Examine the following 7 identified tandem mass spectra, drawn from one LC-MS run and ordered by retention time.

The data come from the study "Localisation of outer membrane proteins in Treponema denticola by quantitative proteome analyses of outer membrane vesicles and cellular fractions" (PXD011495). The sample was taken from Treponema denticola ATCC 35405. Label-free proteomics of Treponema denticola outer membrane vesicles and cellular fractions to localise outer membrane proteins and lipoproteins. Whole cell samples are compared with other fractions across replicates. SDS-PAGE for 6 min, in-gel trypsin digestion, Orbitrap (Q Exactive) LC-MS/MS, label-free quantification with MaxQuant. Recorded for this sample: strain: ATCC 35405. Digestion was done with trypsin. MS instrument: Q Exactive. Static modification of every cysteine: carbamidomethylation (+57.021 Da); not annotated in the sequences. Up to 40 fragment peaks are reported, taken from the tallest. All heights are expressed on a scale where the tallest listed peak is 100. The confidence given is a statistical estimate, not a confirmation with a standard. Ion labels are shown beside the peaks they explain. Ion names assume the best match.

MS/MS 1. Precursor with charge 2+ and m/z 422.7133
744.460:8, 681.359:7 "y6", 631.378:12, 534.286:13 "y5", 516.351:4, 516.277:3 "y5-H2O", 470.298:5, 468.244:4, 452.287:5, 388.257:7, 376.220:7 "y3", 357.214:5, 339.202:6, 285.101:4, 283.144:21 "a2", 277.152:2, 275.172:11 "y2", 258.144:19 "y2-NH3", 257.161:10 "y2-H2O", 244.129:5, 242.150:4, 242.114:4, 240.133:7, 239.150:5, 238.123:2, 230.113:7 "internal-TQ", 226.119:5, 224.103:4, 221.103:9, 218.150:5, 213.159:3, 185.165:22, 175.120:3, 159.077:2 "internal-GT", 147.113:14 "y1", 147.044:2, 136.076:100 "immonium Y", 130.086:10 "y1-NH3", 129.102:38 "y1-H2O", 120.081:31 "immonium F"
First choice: YFGTTQK (confidence 99%)
Probable second peptide in the scan: VLDKLQK (2+), giving b2 213.159, y3 388.257, y4 516.351, y5 631.378, y6 744.460

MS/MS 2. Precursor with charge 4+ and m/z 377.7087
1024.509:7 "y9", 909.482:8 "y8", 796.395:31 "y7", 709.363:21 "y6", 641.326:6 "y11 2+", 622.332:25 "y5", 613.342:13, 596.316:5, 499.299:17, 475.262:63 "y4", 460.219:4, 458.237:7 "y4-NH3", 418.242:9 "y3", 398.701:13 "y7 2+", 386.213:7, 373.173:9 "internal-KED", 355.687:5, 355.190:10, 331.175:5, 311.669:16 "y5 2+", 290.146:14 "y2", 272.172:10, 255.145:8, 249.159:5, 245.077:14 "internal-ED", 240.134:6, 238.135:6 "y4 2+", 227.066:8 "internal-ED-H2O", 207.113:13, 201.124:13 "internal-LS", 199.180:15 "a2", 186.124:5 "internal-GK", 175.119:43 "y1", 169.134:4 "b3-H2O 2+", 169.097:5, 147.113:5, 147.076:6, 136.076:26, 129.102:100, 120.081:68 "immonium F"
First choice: LIKEDLSSFGKDR (confidence 99%)

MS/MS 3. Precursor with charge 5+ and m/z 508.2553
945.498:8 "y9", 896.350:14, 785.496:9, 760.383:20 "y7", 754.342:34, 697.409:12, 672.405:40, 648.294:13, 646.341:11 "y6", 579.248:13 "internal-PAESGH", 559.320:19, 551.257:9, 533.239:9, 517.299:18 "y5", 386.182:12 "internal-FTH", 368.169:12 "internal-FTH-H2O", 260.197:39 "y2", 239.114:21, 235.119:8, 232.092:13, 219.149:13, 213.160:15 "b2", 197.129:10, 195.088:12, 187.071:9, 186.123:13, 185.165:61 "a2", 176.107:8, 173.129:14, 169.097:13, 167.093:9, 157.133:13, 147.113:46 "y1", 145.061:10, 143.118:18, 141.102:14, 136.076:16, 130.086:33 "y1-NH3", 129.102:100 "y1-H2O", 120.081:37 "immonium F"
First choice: IVFTHPAESGHAMDVGKNEAGEIK (confidence 90%)

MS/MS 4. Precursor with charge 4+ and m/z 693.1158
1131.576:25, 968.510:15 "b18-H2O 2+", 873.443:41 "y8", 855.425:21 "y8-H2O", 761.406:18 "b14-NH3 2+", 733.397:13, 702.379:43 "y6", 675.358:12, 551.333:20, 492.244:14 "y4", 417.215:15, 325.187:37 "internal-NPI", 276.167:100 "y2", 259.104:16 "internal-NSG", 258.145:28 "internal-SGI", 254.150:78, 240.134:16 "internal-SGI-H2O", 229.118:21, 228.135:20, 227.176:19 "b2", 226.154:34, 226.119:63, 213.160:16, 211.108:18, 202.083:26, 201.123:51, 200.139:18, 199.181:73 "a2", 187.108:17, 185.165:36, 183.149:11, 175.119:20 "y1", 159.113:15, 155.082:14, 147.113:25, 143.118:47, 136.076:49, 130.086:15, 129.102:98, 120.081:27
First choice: LLNSGINQDKLNLDTEKGNPITDTR (confidence 90%)

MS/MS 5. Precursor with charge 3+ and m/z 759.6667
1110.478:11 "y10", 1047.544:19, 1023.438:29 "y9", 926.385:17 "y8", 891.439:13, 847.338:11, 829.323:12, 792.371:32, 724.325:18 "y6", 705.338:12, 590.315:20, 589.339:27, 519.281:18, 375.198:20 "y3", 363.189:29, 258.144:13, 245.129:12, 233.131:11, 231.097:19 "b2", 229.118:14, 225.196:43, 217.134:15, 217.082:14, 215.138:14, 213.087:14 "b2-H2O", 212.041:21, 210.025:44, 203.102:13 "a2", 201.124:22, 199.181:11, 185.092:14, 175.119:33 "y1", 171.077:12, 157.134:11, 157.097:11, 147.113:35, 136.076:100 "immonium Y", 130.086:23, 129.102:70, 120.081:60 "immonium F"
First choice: TEIEANGFAAYSPSDYADAER (confidence 90%)

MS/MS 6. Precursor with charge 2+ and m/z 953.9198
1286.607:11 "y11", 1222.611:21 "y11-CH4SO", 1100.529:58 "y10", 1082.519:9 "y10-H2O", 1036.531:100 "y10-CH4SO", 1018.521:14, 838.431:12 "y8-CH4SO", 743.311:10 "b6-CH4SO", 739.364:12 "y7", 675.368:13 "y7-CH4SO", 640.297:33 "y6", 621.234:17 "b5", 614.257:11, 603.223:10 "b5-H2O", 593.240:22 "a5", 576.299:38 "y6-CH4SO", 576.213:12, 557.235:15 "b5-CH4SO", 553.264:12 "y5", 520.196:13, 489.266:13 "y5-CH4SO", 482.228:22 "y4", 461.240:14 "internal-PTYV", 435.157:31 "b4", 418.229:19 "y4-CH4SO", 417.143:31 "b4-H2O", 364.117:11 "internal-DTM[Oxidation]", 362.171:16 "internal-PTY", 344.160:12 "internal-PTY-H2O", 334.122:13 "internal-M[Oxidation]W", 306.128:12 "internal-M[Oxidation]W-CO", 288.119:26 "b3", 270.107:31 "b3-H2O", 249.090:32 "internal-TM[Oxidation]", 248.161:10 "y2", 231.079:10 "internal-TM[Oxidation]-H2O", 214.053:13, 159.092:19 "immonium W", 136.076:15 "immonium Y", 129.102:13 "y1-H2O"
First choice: ADTM[Oxidation]WWPTYVSASM[Oxidation]TK (confidence 99%)

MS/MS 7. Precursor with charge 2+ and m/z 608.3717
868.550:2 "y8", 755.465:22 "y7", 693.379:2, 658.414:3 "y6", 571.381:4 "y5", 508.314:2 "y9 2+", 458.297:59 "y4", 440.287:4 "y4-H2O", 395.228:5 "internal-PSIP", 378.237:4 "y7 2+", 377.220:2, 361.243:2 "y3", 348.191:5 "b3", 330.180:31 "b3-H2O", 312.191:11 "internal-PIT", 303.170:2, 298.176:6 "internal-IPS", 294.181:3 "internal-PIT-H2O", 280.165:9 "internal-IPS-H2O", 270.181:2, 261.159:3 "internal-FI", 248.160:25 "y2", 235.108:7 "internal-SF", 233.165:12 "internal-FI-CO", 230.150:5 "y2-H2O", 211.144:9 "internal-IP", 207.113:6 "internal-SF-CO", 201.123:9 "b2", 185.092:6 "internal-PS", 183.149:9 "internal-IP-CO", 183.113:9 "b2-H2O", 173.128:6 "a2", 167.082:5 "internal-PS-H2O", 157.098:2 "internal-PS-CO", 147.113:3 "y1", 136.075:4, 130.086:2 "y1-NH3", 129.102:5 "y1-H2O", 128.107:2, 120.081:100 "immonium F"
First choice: ISFIPSIPITK (confidence 99%)